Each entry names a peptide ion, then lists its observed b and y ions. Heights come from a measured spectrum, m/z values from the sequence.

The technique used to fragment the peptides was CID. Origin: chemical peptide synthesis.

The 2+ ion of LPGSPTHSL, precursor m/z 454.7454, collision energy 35
-----
211.144 50 (b(2))
219.134 30 (y(2))
277.650 20 (y(5)^2+)
345.682 30 (b(7)^2+)
355.198 60 (b(4))
356.193 20 (y(3))
389.198 350 (b(8)^2+)
398.203 1000 (y(8)^2+)
554.293 110 (y(5))
641.325 20 (y(6))
690.357 50 (b(7))
698.347 180 (y(7))
777.389 10 (b(8))
795.400 60 (y(8))
-----

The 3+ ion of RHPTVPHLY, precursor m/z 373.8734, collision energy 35
-----
147.587 20 (b(2)^2+)
182.081 80 (y(1))
246.638 30 (b(4)^2+)
265.142 10 (y(4)^2+)
294.167 240 (b(2))
295.165 210 (y(2))
296.172 50 (b(5)^2+)
344.698 30 (b(6)^2+)
365.200 180 (y(6)^2+)
413.228 1000 (b(7)^2+)
432.224 10 (y(3))
469.770 60 (b(8)^2+)
492.268 10 (b(4))
529.277 90 (y(4))
591.336 80 (b(5))
628.345 30 (y(5))
-----

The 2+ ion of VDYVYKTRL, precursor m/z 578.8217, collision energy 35
-----
215.103 20 (b(2))
288.203 20 (y(2))
340.708 60 (y(5)^2+)
378.166 230 (b(3))
384.700 10 (b(6)^2+)
389.251 140 (y(3))
390.242 50 (y(6)^2+)
471.774 1000 (y(7)^2+)
477.234 80 (b(4))
513.274 180 (b(8)^2+)
517.346 330 (y(4))
529.287 200 (y(8)^2+)
640.298 20 (b(5))
680.409 650 (y(5))
768.393 10 (b(6))
779.477 170 (y(6))
869.440 10 (b(7))
942.541 70 (y(7))
1057.568 20 (y(8))
-----

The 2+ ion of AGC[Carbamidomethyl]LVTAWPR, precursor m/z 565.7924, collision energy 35
-----
175.119 80 (y(1))
272.172 507 (y(2))
289.096 173 (b(3))
365.206 27 (y(6)^2+)
402.181 173 (b(4))
421.748 13 (y(7)^2+)
458.251 693 (y(3))
501.249 707 (b(5))
529.288 373 (y(4))
530.274 187 (y(9)^2+)
602.297 160 (b(6))
630.336 1000 (y(5))
673.334 427 (b(7))
729.404 600 (y(6))
842.488 267 (y(7))
859.413 547 (b(8))
956.466 40 (b(9))
-----

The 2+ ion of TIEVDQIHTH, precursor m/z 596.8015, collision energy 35
-----
215.139 316 (b(2))
257.124 474 (y(2))
344.182 474 (b(3))
375.680 158 (y(6)^2+)
394.183 316 (y(3))
425.214 158 (y(7)^2+)
443.250 316 (b(4))
468.743 316 (b(8)^2+)
489.736 1000 (y(8)^2+)
507.267 526 (y(4))
519.267 263 (b(9)^2+)
546.278 211 (y(9)^2+)
558.277 263 (b(5))
635.326 211 (y(5))
686.336 105 (b(6))
750.353 631 (y(6))
799.420 158 (b(7))
849.421 526 (y(7))
936.479 158 (b(8))
978.464 947 (y(8))
1037.526 526 (b(9))
-----

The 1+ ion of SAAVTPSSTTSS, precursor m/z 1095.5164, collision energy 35
-----
614.314 40 (b(7))
666.294 1000 (y(7))
701.346 70 (b(8))
767.342 520 (y(8))
802.394 120 (b(9))
866.410 100 (y(9))
903.442 120 (b(10))
937.447 120 (y(10))
990.474 220 (b(11))
-----

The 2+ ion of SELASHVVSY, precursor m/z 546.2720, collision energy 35
-----
182.081 180 (y(1))
217.082 70 (b(2))
269.113 640 (y(2))
330.166 40 (b(3))
368.182 30 (y(3))
401.203 20 (b(4))
412.219 20 (b(8)^2+)
438.235 100 (y(8)^2+)
455.735 80 (b(9)^2+)
467.250 20 (y(4))
604.309 10 (y(5))
625.294 20 (b(6))
691.341 50 (y(6))
724.362 70 (b(7))
762.378 80 (y(7))
823.431 1000 (b(8))
875.462 110 (y(8))
910.463 270 (b(9))
-----

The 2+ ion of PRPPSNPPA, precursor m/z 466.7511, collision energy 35
-----
187.108 130 (y(2))
254.161 360 (b(2))
284.160 1000 (y(3))
325.174 20 (b(6)^2+)
351.214 10 (b(3))
373.701 410 (b(7)^2+)
398.203 30 (y(4))
418.225 20 (y(8)^2+)
422.227 410 (b(8)^2+)
448.267 50 (b(4))
535.299 40 (b(5))
649.342 960 (b(6))
679.341 470 (y(7))
746.394 40 (b(7))
-----

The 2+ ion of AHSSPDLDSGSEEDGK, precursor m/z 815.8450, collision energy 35
-----
296.135 110 (b(3))
319.161 60 (y(3))
383.167 110 (b(4))
412.183 20 (b(8)^2+)
448.204 50 (y(4))
480.220 10 (b(5))
577.246 80 (y(5))
595.247 180 (b(6))
624.765 120 (y(12)^2+)
664.278 50 (y(6))
668.281 20 (y(13)^2+)
708.331 130 (b(7))
711.797 20 (y(14)^2+)
721.300 120 (y(7))
780.326 280 (y(15)^2+)
808.332 500 (y(8))
823.358 80 (b(8))
910.390 60 (b(9))
923.359 240 (y(9))
967.412 30 (b(10))
1036.443 390 (y(10))
1054.444 40 (b(11))
1151.470 60 (y(11))
1183.486 100 (b(12))
1248.523 950 (y(12))
1312.529 90 (b(13))
1335.555 680 (y(13))
1422.587 1000 (y(14))
1427.556 230 (b(14))
1484.577 30 (b(15))
-----

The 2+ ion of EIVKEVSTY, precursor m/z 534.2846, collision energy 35
-----
182.081 688 (y(1))
243.134 88 (b(2))
283.129 462 (y(2))
342.202 50 (b(3))
370.161 1000 (y(3))
413.221 112 (y(7)^2+)
443.748 450 (b(8)^2+)
469.229 137 (y(4))
470.297 62 (b(4))
598.272 112 (y(5))
599.340 38 (b(5))
698.408 225 (b(6))
726.367 363 (y(6))
785.440 200 (b(7))
825.435 275 (y(7))
886.488 513 (b(8))
-----

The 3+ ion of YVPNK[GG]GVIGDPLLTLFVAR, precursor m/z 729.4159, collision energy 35
-----
246.156 40 (y(2))
246.650 10 (y(4)^2+)
263.139 130 (b(2))
345.224 80 (y(3))
353.716 10 (y(6)^2+)
410.258 10 (y(7)^2+)
436.735 20 (b(7)^2+)
466.800 20 (y(8)^2+)
474.235 10 (b(4))
492.293 430 (y(4))
493.277 130 (b(8)^2+)
515.326 370 (y(9)^2+)
521.788 20 (b(9)^2+)
572.840 40 (y(10)^2+)
579.301 150 (b(10)^2+)
601.351 70 (y(11)^2+)
605.377 190 (y(5))
627.828 40 (b(11)^2+)
657.893 110 (y(12)^2+)
684.370 100 (b(12)^2+)
706.425 470 (y(6))
707.427 200 (y(13)^2+)
716.373 20 (b(5))
740.912 70 (b(13)^2+)
773.394 20 (b(6))
791.435 80 (b(14)^2+)
819.509 230 (y(7))
847.977 150 (b(15)^2+)
857.007 30 (y(15)^2+)
872.462 130 (b(7))
914.028 50 (y(16)^2+)
921.512 120 (b(16)^2+)
932.593 70 (y(8))
962.554 1000 (y(17)^2+)
971.046 80 (b(17)^2+)
985.547 50 (b(8))
1006.564 40 (b(18)^2+)
1012.089 20 (y(18)^2+)
1029.646 250 (y(9))
1042.568 30 (b(9))
1144.672 60 (y(10))
1157.595 150 (b(10))
1201.694 90 (y(11))
1314.778 20 (y(12))
-----